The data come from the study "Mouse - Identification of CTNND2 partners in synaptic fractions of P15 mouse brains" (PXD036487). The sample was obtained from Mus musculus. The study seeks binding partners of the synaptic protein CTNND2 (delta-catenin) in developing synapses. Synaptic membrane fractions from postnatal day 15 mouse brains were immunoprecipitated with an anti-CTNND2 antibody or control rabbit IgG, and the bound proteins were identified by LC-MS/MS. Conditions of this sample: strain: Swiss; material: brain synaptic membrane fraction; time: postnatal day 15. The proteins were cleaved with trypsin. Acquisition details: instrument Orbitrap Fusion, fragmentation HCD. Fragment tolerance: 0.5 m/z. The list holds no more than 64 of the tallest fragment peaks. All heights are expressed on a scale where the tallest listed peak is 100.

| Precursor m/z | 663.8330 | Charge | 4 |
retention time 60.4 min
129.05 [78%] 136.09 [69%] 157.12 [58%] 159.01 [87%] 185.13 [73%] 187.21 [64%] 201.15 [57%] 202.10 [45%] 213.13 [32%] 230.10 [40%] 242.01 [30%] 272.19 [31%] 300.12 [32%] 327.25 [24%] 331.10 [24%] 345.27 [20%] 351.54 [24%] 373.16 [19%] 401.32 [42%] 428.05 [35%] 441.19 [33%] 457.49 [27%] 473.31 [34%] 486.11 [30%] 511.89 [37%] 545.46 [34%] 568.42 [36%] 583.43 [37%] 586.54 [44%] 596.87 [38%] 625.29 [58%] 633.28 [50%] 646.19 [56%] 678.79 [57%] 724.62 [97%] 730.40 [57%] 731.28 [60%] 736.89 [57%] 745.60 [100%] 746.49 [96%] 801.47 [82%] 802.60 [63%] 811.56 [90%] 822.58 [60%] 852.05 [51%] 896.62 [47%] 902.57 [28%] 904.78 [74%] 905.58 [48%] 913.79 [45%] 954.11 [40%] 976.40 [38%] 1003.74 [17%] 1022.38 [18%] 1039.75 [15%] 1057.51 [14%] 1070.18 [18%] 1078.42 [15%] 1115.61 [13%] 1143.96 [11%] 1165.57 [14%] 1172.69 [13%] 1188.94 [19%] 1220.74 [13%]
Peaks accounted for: 129.05 y1-H2O; 327.25 y3-H2O; 345.27 y3; 473.31 y4; 633.28 b6; 646.19 y12++; 745.60 y21+++ or y14-H2O++; 811.56 y15++; 902.57 y8-NH3; 904.78 y17++; 954.11 y18++; 976.40 y9; 1188.94 y11
Assignment: METGDVIVSVNDTCVLGHTHAQVVK
Match probability: 99%
Modified residues: none; Molecular formula: C112H186N32O38S2; Theoretical neutral mass: 2651.3047 Da; Mass error: -0.7 ppm; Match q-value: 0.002; Organism: Mus musculus; Residues whose order the peaks leave open: M1-V6, S9-V10, N11-T13, V15-L16, G17-A21, V23-K25